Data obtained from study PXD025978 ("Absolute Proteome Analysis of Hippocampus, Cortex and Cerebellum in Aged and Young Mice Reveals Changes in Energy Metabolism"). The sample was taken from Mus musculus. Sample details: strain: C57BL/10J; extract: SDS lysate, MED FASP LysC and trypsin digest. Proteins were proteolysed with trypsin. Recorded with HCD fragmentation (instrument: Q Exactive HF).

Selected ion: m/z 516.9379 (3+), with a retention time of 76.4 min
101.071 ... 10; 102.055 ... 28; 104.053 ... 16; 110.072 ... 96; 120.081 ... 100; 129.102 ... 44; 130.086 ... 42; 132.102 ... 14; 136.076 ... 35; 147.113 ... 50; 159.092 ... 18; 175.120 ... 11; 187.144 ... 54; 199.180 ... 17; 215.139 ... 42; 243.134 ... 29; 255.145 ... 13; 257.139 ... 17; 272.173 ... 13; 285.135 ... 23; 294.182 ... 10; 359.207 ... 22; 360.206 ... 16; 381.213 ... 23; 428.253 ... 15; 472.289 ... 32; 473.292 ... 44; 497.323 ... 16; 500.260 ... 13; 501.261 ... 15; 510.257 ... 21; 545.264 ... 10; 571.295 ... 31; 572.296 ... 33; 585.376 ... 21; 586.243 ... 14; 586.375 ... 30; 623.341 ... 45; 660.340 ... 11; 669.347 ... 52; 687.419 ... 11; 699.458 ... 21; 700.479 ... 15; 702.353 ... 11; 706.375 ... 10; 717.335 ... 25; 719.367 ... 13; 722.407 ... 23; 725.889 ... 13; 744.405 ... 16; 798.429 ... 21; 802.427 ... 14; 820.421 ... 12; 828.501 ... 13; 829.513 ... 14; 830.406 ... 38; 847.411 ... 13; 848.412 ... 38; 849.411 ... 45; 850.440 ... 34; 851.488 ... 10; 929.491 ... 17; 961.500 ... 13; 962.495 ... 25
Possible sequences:
  HFDWLYARLAEK, probability 99%
PTMs: none; Chemical formula: C74H105N19O18; Precursor error: +2.2 ppm; Bonds covered: 6 of 11; Species: Mus musculus; Measured neutral mass: 1547.792 Da; Order taken from the database: D3-W4, L5-Y6, A7-R8, L9-E11
Fragment assignments: immonium E = 102.055 | immonium H = 110.072 | immonium F = 120.081 | y1-H2O = 129.102 | y1-NH3 = 130.086 | immonium Y = 136.076 | y1 = 147.113 | immonium W = 159.092 | a2 = 257.139 | b2 = 285.135 | b8 2+ = 545.264 | b4 = 586.243 | y6 = 687.419 | y11 2+ = 706.375